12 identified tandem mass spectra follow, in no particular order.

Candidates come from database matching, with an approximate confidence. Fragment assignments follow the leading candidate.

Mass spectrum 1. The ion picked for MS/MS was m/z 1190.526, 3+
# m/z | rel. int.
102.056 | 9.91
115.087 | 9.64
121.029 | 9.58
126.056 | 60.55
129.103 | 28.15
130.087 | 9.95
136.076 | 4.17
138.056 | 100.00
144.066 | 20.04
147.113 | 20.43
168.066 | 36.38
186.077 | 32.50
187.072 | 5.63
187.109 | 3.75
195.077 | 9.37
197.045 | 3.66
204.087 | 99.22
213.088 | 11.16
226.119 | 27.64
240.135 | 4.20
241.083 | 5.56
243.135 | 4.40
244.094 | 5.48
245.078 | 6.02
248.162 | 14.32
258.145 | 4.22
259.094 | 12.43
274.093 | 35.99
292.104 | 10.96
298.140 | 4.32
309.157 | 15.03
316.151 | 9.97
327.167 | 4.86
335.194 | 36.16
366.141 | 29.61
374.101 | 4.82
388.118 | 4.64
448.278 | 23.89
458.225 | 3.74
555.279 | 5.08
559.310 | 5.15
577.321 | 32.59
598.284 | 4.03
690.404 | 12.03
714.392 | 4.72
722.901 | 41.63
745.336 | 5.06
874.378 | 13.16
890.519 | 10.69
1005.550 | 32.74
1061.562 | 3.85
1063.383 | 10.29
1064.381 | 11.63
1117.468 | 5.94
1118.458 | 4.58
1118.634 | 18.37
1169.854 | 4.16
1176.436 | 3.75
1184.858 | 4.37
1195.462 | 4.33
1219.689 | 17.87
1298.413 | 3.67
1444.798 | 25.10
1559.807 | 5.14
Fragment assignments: 147.113: y1+ +K; 248.162: y2+ +T; 335.194: y3+ +S; 448.278: y4+ +L; 577.321: y5+ +E; 690.404: y6+ +I; 890.519: y8+ +SL; 1005.550: y9+ +D; 1118.634: y10+ +I; 1219.689: y11+ +T; 1444.798: y13+ +PQ; 722.901: y13++; 258.145: b2+ +KE; 458.225: b4+ +AE; 745.336: b7+ +GTE; 874.378: b8+ +E; 1117.468: b11+ +GGE; 1063.383: b19++; 129.103: y1-H2O+; 130.087: y1-NH3+; 559.310: y5-H2O+; 714.392: y13-NH3++; 240.135: b2-H2O+; 598.284: b6-H2O+; 244.094: EGG internal; 298.140: IDS-H2O internal; 309.157: PQT-H2O internal; 316.151: IDS internal; 327.167: PQT internal; 555.279: PQTID internal; 102.056: Imm-E
Match: KEAEGTEEGGEEEDDEEM[+15.9949]DPQTIDSLIELSTK, probability 99%
Elemental formula: C144H229N35O68S | Matched intensity: 43% | Bond coverage: 16 of 31 | Protein match: Neurosecretory protein VGF (VGF, O15240) | Residues: 430-461 | Protein's organism: Homo sapiens | Observed mass: 3568.556 Da

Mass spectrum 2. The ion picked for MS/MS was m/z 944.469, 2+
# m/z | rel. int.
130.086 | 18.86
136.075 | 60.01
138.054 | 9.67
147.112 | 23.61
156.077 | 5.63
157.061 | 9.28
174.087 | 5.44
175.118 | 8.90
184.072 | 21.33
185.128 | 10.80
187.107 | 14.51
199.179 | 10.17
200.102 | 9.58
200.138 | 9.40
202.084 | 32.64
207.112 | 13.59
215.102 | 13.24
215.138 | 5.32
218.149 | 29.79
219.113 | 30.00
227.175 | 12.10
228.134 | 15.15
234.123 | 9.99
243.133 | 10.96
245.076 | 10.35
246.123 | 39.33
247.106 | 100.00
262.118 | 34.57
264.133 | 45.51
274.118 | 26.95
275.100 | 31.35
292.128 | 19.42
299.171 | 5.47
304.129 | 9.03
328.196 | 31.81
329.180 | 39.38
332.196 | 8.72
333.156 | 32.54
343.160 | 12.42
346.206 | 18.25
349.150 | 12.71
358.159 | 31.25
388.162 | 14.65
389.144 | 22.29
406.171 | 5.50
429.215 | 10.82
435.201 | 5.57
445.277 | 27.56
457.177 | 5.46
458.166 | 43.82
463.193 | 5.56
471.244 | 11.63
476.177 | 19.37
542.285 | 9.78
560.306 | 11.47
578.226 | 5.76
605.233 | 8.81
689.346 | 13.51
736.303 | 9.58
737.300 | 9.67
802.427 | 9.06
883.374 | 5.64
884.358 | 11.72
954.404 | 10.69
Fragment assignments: 147.112: y1+ +K; 218.149: y2+ +A; 346.206: y3+ +Q; 445.277: y4+ +V; 560.306: y5+ +D; 689.346: y6+ +E; 802.427: y7+ +L; 292.128: b2+ +QY; 406.171: b3+ +N; 130.086: y1-NH3+; 200.138: y2-H2O+; 328.196: y3-H2O+; 329.180: y3-NH3+; 542.285: y5-H2O+; 274.118: b2-H2O+; 275.100: b2-NH3+; 388.162: b3-H2O+; 389.144: b3-NH3+; 476.177: b4-NH3+; 736.303: b6-H2O+; 883.374: b7-H2O+; 884.358: b7-NH3+; 954.404: b8-H2O+; 264.133: a2+; 185.128: AL internal; 187.107: DV-CO internal; 199.179: LL-CO internal; 200.102: QA internal; 215.102: DV internal; 215.138: LE-CO internal; 219.113: FA internal; 227.175: LL internal; 228.134: VQ internal; 234.123: FN-CO internal; 243.133: LE internal; 245.076: ED internal; 262.118: FN internal; 299.171: VQA internal; 332.196: FAL internal; 333.156: NFA internal; 343.160: DVQ internal; 349.150: NSF internal; 358.159: LED internal; 463.193: NSFN internal; 471.244: LLED internal; 136.075: Imm-Y; 737.300: b6-H2O+ isotope
Match: QYNSFNFALLEDVQAK selected as M+1, probability 90%
Elemental formula: C86H127N21O27 | Matched intensity: 72% | Bond coverage: 9 of 15 | Protein match: Serpin B4 (SERPINB4, P48594) | Residues: 215-230 | Protein's organism: Homo sapiens | Observed mass: 1886.923 Da (M+1 peak)

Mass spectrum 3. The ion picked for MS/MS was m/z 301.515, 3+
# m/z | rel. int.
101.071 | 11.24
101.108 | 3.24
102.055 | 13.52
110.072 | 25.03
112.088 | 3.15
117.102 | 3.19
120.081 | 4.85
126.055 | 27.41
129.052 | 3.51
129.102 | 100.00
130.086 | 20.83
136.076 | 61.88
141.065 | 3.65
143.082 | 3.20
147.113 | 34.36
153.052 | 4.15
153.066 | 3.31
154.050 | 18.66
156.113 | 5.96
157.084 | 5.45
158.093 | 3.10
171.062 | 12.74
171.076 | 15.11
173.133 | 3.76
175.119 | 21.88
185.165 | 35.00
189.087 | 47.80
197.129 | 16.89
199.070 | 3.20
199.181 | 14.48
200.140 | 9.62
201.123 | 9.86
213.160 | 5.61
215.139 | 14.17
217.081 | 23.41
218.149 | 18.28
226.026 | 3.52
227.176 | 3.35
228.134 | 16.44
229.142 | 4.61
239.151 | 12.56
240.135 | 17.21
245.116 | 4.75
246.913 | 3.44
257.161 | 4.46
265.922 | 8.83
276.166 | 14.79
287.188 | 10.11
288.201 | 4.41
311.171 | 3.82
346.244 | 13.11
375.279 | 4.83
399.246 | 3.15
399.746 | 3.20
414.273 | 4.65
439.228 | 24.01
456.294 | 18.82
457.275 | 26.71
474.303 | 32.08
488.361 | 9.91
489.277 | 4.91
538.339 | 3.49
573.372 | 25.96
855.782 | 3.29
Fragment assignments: 147.113: y1+ +K; 218.149: y2+ +A; 346.244: y3+ +K; 474.303: y4+ +Q; 573.372: y5+ +V; 287.188: y5++; 217.081: b2+ +SE; 129.102: y1-H2O+; 130.086: y1-NH3+; 200.140: y2-H2O+; 201.123: y2-NH3+; 456.294: y4-H2O+; 457.275: y4-NH3+; 229.142: y4-NH3++; 399.246: y7-H2O++; 199.070: b2-H2O+; 189.087: a2+; 101.071: Imm-Q; 101.108: Imm-K; 102.055: Imm-E; 399.746: y7-H2O++ isotope
Match: SELVQKAK, probability 99%
Elemental formula: C39H71N11O13 | Matched intensity: 48% | Bond coverage: 6 of 7 | Protein match: 14-3-3 protein beta/alpha (YWHAB, P31946) | Residues: 6-13 | Protein's organism: Homo sapiens | Observed mass: 901.523 Da

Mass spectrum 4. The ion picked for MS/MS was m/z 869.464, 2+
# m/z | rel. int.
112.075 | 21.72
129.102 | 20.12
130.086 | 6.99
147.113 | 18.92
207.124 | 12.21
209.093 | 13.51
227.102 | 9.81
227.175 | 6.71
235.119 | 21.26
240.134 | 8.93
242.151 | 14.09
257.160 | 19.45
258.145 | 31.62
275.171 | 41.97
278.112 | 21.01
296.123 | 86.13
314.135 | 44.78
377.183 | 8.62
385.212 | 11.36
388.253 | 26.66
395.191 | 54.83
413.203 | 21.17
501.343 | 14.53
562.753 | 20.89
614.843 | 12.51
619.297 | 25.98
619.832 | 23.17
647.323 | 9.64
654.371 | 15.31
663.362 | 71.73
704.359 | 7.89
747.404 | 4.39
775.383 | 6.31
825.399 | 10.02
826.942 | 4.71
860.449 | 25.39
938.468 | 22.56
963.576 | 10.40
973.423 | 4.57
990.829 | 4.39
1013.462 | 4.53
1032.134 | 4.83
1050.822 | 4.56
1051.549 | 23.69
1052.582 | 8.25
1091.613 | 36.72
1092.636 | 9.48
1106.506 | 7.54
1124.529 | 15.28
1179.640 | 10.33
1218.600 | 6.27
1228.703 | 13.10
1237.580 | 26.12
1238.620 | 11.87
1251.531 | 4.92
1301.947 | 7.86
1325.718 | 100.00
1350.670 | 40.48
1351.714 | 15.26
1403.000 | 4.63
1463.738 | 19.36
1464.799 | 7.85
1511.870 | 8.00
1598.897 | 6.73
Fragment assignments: 147.113: y1+ +K; 275.171: y2+ +Q; 388.253: y3+ +I; 501.343: y4+ +L; 1091.613: y10+; 614.843: y11++ +H; 1325.718: y12+ +P; 663.362: y12++; 227.102: b2+ +[+42.0106]-PS; 314.135: b3+ +S; 413.203: b4+ +V; 647.323: b6+ +PH; 775.383: b8+ +GA; 562.753: b11++ +GYE; 1237.580: b12+ +L; 619.297: b12++; 1350.670: b13+ +L; 1463.738: b14+ +I; 129.102: y1-H2O+; 130.086: y1-NH3+; 257.160: y2-H2O+; 258.145: y2-NH3+; 747.404: y14-H2O++; 209.093: b2-H2O+; 296.123: b3-H2O+; 395.191: b4-H2O+; 1106.506: b11-H2O+; 112.075: a1+; 860.449: precursor-H2O++; 207.124: PH-CO internal; 227.175: LL internal; 235.119: PH internal; 242.151: IQ internal
Match: [+42.0106]-PSSVPHGAGYELLIQK, probability 99%
Elemental formula: C79H124N20O24 | Matched intensity: 74% | Bond coverage: 11 of 15 | Protein match: Isochorismatase domain-containing protein 1 (ISOC1, Q96CN7) | Residues: 38-53 | Protein's organism: Homo sapiens | Observed mass: 1736.913 Da

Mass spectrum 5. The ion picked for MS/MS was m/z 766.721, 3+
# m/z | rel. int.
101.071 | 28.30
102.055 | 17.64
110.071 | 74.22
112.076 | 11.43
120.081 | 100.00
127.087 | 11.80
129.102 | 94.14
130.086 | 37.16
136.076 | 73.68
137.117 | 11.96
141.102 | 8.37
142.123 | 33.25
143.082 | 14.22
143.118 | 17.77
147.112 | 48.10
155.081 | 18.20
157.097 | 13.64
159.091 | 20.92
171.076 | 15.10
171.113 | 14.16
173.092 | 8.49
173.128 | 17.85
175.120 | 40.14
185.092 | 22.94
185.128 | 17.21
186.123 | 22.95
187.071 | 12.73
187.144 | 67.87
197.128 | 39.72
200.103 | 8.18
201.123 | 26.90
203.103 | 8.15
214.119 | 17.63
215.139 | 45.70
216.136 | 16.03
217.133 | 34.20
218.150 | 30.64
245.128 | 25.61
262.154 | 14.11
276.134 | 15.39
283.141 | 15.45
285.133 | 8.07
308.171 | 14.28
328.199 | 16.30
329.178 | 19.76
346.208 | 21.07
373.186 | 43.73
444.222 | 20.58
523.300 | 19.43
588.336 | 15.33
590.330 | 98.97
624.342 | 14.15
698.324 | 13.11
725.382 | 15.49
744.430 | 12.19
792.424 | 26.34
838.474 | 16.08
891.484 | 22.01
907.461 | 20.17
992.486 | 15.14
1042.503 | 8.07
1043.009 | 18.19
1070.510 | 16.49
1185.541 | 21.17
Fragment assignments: 147.112: y1+ +K; 218.150: y2+ +A; 346.208: y3+ +Q; 590.330: y5+ +PF; 792.424: y7+ +TT; 907.461: y8+ +D; 1070.510: y9+ +Y; 1185.541: y10+ +D; 1042.503: y18++; 215.139: b2+ +IT; 588.336: b6+; 838.474: b8+ +IH; 129.102: y1-H2O+; 130.086: y1-NH3+; 201.123: y2-NH3+; 328.199: y3-H2O+; 329.178: y3-NH3+; 197.128: b2-H2O+; 187.144: a2+; 143.118: GI-CO internal; 171.113: GI internal; 185.092: TT-H2O internal; 186.123: KG internal; 200.103: QA internal; 203.103: TT internal; 216.136: SK internal; 217.133: PF-CO internal; 245.128: PF internal; 276.134: FQ internal; 285.133: HF internal; 308.171: GIH internal; 373.186: PFQ internal; 444.222: PFQA internal; 101.071: Imm-Q; 110.071: Imm-H; 120.081: Imm-F; 136.076: Imm-Y; 1043.009: y18++ isotope
Match: ITTSKGIHFQDYDTTPFQAK, probability 99%
Elemental formula: C104H156N26O33 | Matched intensity: 74% | Bond coverage: 11 of 19 | Protein match: 15-hydroxyprostaglandin dehydrogenase [NAD(+)] (HPGD, P15428) | Residues: 245-264 | Protein's organism: Homo sapiens | Observed mass: 2297.141 Da

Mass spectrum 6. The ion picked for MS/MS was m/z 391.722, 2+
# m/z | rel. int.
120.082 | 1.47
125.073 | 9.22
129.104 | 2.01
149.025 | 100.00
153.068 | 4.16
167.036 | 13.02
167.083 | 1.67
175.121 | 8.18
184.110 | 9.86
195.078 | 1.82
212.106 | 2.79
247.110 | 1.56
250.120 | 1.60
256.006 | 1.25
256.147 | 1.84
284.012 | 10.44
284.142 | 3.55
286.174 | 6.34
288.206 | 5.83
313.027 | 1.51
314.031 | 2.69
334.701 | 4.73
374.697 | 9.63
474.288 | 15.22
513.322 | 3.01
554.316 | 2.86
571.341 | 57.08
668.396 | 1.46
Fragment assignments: 175.121: y1+ +R; 288.206: y2+ +I; 474.288: y3+ +W; 571.341: y4+ +P; 286.174: y4++; 668.396: y5+ +P; 334.701: y5++; 212.106: b2+ +NP; 554.316: y4-NH3+; 195.078: b2-NH3+; 184.110: a2+; 256.147: PW-CO internal; 284.142: PW internal
Match: NPPWIR, probability 99%
Elemental formula: C37H55N11O8 | Matched intensity: 43% | Bond coverage: 5 of 5 | Protein match: Large ribosomal subunit protein uL24m (MRPL24, Q96A35) | Residues: 35-40 | Protein's organism: Homo sapiens | Observed mass: 781.429 Da

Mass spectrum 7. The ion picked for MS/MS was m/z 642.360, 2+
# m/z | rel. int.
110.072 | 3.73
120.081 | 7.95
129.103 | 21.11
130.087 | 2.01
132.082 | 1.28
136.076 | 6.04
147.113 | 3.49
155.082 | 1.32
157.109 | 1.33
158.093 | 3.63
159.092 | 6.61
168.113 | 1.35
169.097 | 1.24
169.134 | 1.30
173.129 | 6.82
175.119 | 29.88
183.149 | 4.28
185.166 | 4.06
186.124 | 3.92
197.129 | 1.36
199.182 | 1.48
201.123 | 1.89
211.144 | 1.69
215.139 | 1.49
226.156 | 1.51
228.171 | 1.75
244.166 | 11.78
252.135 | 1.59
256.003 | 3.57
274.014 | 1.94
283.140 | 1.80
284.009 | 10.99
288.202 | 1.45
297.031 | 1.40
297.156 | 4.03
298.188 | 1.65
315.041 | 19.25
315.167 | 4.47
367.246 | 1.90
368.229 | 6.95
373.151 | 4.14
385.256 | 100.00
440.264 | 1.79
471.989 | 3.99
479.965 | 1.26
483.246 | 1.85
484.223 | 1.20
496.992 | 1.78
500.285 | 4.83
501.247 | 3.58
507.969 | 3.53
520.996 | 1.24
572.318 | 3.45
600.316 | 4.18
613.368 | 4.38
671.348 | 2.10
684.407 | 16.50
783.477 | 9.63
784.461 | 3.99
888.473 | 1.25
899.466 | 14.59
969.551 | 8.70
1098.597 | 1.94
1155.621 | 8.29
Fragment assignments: 175.119: y1+ +R; 288.202: y2+ +L; 385.256: y3+ +P; 500.285: y4+ +N[+0.9840]; 613.368: y5+ +L; 684.407: y6+ +A; 783.477: y7+ +V; 969.551: y8+ +W; 1098.597: y9+ +E; 1155.621: y10+ +G; 186.124: b2+ +KG; 315.167: b3+ +E; 501.247: b4+ +W; 600.316: b5+ +V; 671.348: b6+ +A; 899.466: b8+ +LN[+0.9840]; 157.109: y1-H2O+; 158.093: y1-NH3+; 367.246: y3-H2O+; 368.229: y3-NH3+; 168.113: b2-H2O+; 169.097: b2-NH3+; 297.156: b3-H2O+; 484.223: b4-NH3+; 572.318: a5+; 183.149: PL-CO internal; 211.144: PL internal; 373.151: GEW internal; 159.092: Imm-W
Match: KGEWVALN[+0.9840]PLR, probability 99%
Elemental formula: C59H94N16O16 | Matched intensity: 65% | Bond coverage: 10 of 10 | Protein match: Complement factor H (CFH, P08603) | Residues: 68-78 | Protein's organism: Homo sapiens | Observed mass: 1282.705 Da

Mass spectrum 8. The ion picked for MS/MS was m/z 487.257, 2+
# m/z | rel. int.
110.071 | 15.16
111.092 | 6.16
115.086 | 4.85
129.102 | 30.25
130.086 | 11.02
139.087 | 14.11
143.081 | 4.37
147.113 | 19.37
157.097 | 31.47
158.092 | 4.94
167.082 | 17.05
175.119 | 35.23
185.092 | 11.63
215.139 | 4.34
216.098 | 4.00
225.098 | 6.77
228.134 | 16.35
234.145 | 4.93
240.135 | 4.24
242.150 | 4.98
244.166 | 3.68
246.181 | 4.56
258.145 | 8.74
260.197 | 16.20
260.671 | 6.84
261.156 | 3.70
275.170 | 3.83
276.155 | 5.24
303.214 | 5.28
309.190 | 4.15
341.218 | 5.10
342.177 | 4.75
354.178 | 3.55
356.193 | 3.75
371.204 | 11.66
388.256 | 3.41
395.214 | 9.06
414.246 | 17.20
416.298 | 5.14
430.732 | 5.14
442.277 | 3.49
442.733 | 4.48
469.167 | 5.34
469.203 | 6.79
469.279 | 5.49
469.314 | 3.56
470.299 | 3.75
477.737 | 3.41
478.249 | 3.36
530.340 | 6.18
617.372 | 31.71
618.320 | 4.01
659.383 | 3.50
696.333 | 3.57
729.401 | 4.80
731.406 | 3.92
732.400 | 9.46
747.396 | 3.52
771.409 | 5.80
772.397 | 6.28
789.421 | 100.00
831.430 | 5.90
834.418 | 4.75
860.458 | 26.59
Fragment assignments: 175.119: y1+ +R; 303.214: y2+ +K; 416.298: y3+ +L; 530.340: y4+ +N; 617.372: y5+ +S; 309.190: y5++; 732.400: y6+ +D; 789.421: y7+ +G; 395.214: y7++; 860.458: y8+ +A; 430.732: y8++; 185.092: b2+ +[+42.0106]-AA; 158.092: y1-NH3+; 771.409: y7-H2O+; 772.397: y7-NH3+; 167.082: b2-H2O+; 157.097: a2+; 478.249: precursor-H2O++; 228.134: NL internal
Match: [+42.0106]-AAGDSNLKR, probability 99%
Elemental formula: C39H68N14O15 | Matched intensity: 52% | Bond coverage: 8 of 8 | Protein match: Aldehyde dehydrogenase X, mitochondrial (ALDH1B1, P30837) | Residues: 273-281 | Protein's organism: Homo sapiens | Observed mass: 972.499 Da

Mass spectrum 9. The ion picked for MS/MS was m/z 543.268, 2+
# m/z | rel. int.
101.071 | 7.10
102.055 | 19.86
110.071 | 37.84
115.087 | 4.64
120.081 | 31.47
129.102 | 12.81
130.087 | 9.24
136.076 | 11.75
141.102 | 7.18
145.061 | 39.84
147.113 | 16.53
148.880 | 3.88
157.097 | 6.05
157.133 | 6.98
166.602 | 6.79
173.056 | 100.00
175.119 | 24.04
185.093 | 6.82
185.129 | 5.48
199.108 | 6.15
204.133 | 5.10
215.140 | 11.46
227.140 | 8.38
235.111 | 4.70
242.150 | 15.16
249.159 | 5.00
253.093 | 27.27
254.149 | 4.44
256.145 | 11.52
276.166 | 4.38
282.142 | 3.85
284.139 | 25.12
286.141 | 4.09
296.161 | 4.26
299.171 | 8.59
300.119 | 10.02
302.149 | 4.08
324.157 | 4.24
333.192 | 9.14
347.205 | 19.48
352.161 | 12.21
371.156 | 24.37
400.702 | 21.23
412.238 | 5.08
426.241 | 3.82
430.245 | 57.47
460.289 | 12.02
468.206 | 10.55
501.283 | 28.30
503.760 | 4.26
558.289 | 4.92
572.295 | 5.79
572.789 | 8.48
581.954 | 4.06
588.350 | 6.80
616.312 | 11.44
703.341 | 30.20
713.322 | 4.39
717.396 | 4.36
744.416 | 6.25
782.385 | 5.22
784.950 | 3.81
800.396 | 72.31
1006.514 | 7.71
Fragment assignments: 147.113: y1+ +K; 333.192: y2+ +W; 430.245: y3+ +P; 501.283: y4+ +A; 616.312: y5+ +D; 703.341: y6+ +S; 800.396: y7+ +P; 400.702: y7++; 173.056: b1+ +[+43.0058]-E; 286.141: b2+ +I; 129.102: y1-H2O+; 130.087: y1-NH3+; 782.385: y7-H2O+; 145.061: a1+; 157.097: PS-CO internal; 185.093: PS internal; 256.145: PW-CO internal; 284.139: PW internal; 300.119: PSD internal; 371.156: PSDA internal; 468.206: PSDAP internal; 102.055: Imm-E
Match: [+43.0058]-EIPSDAPWK, probability 99%
Elemental formula: C49H72N12O16 | Matched intensity: 58% | Bond coverage: 8 of 8 | Protein match: Amine oxidase [flavin-containing] B (MAOB, P27338) | Residues: 128-136 | Protein's organism: Homo sapiens | Observed mass: 1084.521 Da

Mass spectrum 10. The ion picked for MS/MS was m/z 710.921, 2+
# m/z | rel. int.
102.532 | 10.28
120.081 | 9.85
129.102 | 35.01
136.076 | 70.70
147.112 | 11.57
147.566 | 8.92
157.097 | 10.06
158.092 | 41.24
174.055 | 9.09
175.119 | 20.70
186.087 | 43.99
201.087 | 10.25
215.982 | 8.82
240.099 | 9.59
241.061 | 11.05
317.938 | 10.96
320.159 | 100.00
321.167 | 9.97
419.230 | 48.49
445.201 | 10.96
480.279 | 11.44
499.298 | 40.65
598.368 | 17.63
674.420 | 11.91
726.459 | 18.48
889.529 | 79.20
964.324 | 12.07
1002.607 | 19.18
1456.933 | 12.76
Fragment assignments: 175.119: y1+ +R; 499.298: y4+ +PQV; 598.368: y5+ +V; 726.459: y6+ +K; 889.529: y7+ +Y; 1002.607: y8+ +I; 157.097: b1+ +[+43.0058]-L; 320.159: b2+ +Y; 419.230: b3+ +V; 158.092: y1-NH3+; 129.102: a1+; 136.076: Imm-Y
Match: [+43.0058]-LYVIYKVPQVR, probability 99%
Elemental formula: C68H109N17O16 | Matched intensity: 70% | Bond coverage: 8 of 10 | Protein match: U2 small nuclear ribonucleoprotein A' (SNRPA1, P09661) | Residues: 133-143 | Protein's organism: Homo sapiens | Observed mass: 1419.827 Da

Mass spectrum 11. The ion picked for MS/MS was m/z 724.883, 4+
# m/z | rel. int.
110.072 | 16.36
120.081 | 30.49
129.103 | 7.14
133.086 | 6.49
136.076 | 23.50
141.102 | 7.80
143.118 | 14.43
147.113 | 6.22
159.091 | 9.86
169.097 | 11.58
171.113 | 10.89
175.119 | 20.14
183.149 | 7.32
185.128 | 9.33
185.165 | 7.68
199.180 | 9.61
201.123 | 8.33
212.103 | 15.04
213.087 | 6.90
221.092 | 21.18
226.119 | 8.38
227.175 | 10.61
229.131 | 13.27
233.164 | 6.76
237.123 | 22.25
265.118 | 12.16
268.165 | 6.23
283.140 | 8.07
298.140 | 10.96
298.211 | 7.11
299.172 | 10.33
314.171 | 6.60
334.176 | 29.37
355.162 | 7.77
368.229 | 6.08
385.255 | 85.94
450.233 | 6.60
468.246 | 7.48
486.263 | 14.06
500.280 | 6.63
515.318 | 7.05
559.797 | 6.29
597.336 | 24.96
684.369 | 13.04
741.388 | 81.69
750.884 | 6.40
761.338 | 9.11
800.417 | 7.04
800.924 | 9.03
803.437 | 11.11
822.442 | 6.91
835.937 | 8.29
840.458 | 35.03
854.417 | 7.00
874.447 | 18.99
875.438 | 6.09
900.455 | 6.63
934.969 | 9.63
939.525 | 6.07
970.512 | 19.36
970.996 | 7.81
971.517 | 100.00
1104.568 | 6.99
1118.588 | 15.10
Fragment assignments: 175.119: y1+ +R; 385.255: y3+ +PI; 500.280: y4+ +D; 597.336: y5+ +P; 299.172: y5++; 684.369: y6+ +S; 741.388: y7+ +G; 840.458: y8+ +V; 939.525: y9+ +V; 171.113: b2+ +IG; 268.165: b3+ +P; 468.246: b5+ +AE; 854.417: b9+; 750.884: b15++; 800.417: b16++ +V; 835.937: b17++ +A; 900.455: b18++ +E; 368.229: y3-NH3+; 334.176: y6-NH3++; 822.442: y8-H2O+; 450.233: b5-H2O+; 934.969: b19-H2O++; 143.118: a2+; 141.102: PA-CO internal; 169.097: PA internal; 185.128: AL internal; 213.087: PD internal; 226.119: GPA internal; 298.140: PAE internal; 355.162: GPAE internal; 110.072: Imm-H; 800.924: b16++ isotope
Match: IGPAEVESALVEHPAVAESAVVGSPDPIR, probability 99%
Elemental formula: C127H206N34O43 | Matched intensity: 52% | Bond coverage: 16 of 28 | Protein match: Acyl-coenzyme A synthetase ACSM1, mitochondrial (ACSM1, Q08AH1) | Residues: 479-507 | Protein's organism: Homo sapiens | Observed mass: 2895.503 Da

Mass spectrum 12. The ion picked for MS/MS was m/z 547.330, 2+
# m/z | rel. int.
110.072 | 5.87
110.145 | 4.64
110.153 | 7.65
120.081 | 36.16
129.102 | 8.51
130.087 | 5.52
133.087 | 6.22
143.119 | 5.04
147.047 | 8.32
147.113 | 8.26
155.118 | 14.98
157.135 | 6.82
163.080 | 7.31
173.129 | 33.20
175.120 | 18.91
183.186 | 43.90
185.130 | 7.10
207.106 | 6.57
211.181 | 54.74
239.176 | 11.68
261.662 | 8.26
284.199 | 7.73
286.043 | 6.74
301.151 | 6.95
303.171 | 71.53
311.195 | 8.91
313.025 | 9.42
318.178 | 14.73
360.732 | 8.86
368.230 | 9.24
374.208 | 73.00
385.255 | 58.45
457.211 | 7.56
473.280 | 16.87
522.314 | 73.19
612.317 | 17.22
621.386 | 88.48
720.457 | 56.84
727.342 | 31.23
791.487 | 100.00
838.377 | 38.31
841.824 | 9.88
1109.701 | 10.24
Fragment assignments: 175.120: y1+ +R; 385.255: y3+ +PL; 522.314: y4+ +H; 261.662: y4++; 621.386: y5+ +V; 311.195: y5++; 720.457: y6+ +V; 360.732: y6++; 791.487: y7+ +A; 303.171: b2+ +[+42.0106]-FI; 374.208: b3+ +A; 473.280: b4+ +V; 368.230: y3-NH3+; 157.135: IA-CO internal; 185.130: IA internal; 284.199: IAV internal; 110.072: Imm-H; 120.081: Imm-F
Match: [+42.0106]-FIAVVHPLR, probability 99%
Elemental formula: C53H84N14O11 | Matched intensity: 63% | Bond coverage: 6 of 8 | Protein match: G-protein coupled receptor 183 (GPR183, P32249) | Residues: 130-138 | Protein's organism: Homo sapiens | Observed mass: 1092.645 Da

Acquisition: The biological source of the sample is Homo sapiens. Enzyme used for proteolysis: trypsin. Tandem mass spectra were obtained by HCD.